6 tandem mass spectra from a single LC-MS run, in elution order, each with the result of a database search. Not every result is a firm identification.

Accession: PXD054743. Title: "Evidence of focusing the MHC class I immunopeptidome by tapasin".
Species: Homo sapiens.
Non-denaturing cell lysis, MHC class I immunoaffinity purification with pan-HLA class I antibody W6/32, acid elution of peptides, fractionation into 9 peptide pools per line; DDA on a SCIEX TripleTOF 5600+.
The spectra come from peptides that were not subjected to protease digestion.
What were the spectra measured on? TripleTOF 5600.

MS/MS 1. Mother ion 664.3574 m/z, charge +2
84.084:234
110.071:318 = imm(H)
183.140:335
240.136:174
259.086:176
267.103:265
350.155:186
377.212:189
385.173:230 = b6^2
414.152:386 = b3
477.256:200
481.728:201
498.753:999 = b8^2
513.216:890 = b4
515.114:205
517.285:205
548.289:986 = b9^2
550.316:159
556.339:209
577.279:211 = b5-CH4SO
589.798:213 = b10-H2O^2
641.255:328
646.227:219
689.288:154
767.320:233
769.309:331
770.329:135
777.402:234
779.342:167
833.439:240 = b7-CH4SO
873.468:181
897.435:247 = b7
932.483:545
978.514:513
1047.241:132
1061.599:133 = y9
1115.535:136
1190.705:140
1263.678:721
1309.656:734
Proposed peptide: HEM(ox)VQQKVVTL
Est. probability: 80%
Next best: other (20%)

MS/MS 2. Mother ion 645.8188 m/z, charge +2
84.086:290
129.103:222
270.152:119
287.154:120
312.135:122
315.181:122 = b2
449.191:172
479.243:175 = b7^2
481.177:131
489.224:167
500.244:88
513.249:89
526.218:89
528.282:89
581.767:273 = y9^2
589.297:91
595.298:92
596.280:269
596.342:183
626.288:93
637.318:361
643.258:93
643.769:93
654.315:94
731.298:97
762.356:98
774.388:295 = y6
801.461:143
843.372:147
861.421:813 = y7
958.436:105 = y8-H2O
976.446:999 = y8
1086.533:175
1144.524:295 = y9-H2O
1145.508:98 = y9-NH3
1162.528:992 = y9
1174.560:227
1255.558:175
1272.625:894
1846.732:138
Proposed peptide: KWDSHFRESV
Est. probability: 99%
Calculated mass: 1289.6153 Da
Protein match: MICOS complex subunit MIC60 (IMMT, Q16891)

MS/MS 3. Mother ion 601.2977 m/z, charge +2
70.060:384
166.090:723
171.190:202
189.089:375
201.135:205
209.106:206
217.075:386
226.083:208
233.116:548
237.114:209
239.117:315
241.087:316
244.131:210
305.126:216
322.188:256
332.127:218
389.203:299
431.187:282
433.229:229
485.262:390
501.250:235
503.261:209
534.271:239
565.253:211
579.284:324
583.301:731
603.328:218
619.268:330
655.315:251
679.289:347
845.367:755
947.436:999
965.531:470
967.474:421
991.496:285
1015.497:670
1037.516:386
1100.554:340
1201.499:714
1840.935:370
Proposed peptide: no peptide assigned

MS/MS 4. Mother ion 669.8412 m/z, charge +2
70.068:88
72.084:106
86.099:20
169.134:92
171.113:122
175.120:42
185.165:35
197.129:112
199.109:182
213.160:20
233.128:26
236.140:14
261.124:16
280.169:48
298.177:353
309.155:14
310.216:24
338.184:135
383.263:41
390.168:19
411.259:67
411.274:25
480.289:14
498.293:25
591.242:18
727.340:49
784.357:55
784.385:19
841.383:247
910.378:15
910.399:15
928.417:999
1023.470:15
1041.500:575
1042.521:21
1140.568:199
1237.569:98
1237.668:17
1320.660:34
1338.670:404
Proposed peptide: unknown

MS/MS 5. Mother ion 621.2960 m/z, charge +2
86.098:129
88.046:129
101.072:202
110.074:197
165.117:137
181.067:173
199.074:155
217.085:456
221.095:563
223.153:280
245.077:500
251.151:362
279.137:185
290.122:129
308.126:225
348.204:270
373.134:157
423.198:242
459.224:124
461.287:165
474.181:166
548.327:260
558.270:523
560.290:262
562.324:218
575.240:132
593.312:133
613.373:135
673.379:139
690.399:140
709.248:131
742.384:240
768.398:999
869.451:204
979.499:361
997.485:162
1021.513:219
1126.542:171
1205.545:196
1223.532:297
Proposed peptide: not identified

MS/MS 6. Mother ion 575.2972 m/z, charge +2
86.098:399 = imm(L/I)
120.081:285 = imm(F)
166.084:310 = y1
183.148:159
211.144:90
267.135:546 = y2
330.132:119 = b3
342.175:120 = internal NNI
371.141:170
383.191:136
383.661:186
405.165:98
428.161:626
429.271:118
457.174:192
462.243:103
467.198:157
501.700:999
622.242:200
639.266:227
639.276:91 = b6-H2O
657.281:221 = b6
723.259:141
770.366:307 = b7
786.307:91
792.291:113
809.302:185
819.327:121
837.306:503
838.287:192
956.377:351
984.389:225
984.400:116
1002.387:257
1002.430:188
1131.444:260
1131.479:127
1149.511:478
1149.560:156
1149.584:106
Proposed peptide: EEAVNNIITF
Est. probability: 90%
Calculated mass: 1148.5714 Da
Protein match: Coatomer subunit gamma-2 (COPG2, Q9UBF2)